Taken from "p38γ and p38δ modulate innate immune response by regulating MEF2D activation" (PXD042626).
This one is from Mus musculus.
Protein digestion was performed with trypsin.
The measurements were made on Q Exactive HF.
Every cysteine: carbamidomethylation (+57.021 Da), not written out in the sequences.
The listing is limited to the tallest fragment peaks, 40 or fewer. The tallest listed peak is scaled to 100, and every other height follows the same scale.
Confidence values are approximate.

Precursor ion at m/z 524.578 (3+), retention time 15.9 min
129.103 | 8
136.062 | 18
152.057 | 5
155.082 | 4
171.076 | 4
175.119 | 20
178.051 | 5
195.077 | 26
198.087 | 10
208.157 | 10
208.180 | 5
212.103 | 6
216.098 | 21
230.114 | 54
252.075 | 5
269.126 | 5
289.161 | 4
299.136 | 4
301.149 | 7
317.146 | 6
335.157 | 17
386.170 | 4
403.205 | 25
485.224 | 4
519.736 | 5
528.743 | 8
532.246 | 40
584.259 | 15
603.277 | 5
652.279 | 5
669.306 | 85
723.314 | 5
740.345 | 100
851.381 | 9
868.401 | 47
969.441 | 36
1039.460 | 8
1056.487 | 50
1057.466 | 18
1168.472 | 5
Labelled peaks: 175.12: y1, 289.16: y2, 403.21: y3, 532.25: y4, 669.31: y5, 335.16: y5^2+, 740.35: y6, 868.40: y7, 969.44: y8, 485.22: y8^2+, 1056.49: y9, 528.74: y9^2+, 230.11: b2, 301.15: b3, 603.28: b6, 652.28: y5-NH3, 723.31: y6-NH3, 851.38: y7-NH3, 1039.46: y9-NH3, 519.74: y9-H2O^2+, 584.26: y10-NH3^2+, 212.10: b2-H2O, 198.09: internal SQ-H2O, 216.10: internal SQ, 299.14: internal QST-H2O, 317.15: internal QST
Rank 1: TQASQSTQAHENNR (prob. 0.99)
Molecular formula: C60H98N24O26
Theoretical neutral mass: 1570.7084 Da
Backbone bonds with an ion: 11 of 13
Protein's organism: Mus musculus
Neutral mass: 1570.712 Da
Order not fixed by the main ion series: T1-Q2, S4-Q5